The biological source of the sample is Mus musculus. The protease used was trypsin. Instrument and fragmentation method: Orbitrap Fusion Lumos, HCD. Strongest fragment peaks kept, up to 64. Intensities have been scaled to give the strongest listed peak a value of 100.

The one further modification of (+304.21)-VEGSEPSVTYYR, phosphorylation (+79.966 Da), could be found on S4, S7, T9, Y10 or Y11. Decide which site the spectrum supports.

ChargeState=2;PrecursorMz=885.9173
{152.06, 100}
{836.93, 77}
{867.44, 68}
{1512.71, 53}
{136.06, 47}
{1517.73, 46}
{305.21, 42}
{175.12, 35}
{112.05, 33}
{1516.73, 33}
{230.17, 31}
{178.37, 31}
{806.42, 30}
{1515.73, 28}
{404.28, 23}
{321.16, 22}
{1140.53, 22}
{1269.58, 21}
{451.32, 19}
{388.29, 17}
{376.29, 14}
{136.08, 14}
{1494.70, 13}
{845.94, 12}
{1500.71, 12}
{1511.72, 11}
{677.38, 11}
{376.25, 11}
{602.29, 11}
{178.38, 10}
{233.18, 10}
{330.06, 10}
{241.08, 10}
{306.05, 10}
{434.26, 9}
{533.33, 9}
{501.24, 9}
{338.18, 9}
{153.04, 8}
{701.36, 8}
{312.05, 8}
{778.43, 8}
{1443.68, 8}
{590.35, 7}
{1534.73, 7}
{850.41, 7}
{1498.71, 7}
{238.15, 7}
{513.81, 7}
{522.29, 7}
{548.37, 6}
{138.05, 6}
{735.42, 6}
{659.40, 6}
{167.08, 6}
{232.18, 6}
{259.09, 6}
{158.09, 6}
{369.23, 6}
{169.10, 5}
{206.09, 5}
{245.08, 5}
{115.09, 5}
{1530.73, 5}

With the modification at S7, the peptide reads (+304.21)-VEGSEPS(+79.97)VTYYR. Ion evidence (y(4) at 602.29 and y(5) at 701.36) fits S7, not T9. S7 accounts for b(4) at 677.38 and b(5) at 806.42, which S4 cannot do. Supporting ion data: y(3) at 501.24, y(4) at 602.29 and y(5) at 701.36. Fit: S7, not Y10.

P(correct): 0.99
Peak annotations: 175.12 (y(1)); 338.18 (y(2)); 501.24 (y(3)); 602.29 (y(4)); 701.36 (y(5)); 404.28 (b(1)); 533.33 (b(2)); 590.35 (b(3)); 677.38 (b(4)); 806.42 (b(5)); 158.09 (y(1)-NH3); 321.16 (y(2)-NH3); 867.44 (y(7)-H3PO4); 1140.53 (y(10)-H3PO4); 1269.58 (y(11)-H3PO4); 376.29 (a(1)); 778.43 (a(5)); 836.93 (parent-H3PO4++); 136.08 (imm(Y)); 305.21 (tag ion)